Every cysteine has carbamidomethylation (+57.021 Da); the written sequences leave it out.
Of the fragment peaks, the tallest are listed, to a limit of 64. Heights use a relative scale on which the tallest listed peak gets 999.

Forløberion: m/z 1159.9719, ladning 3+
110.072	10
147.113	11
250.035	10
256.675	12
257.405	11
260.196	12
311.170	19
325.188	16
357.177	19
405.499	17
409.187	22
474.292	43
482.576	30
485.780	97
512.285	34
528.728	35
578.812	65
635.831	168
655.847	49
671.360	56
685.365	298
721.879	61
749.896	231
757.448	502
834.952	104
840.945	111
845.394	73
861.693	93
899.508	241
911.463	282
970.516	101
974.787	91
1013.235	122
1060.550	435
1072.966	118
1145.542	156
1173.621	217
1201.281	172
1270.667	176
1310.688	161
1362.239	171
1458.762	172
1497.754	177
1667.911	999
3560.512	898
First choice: RPATFLNVAADNVAGVTLPIFHISTDPSVDVLK [strong]
Modified residues: none; Elemental formula: C158H253N41O47; Monoisotopic mass: 3476.8668 Da; Matched intensity: 55%; Taxon: Toxoplasma gondii; Neutral mass: 3476.894 Da; Residues whose order the peaks leave open: R1-V8, A10-D11, A14-G15, V16-L18, P19-F21, S24-D26, P27-V29, D30-V31
Fragment assignments: 110.072 -> imm H | 147.113 -> y1 | 260.196 -> y2 | 357.177 -> int VAAD | 474.292 -> y4 | 485.780 -> b9^2 | 512.285 -> b10-H2O^2 | 578.812 -> b11^2 | 635.831 -> b12^2 | 655.847 -> y12^2 | 685.365 -> b13^2 | 757.448 -> y7 | 840.945 -> b17-NH3^2 | 899.508 -> b8 | 1060.550 -> y10 | 1173.621 -> y11 | 1270.667 -> b12 | 1310.688 -> y12 | 1497.754 -> b15 | 1667.911 -> y15

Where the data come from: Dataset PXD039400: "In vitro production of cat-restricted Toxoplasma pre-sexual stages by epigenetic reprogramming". Species in the dataset: Homo sapiens and Toxoplasma gondii RH. The proteins had been digested by trypsin. Run on Q Exactive HF.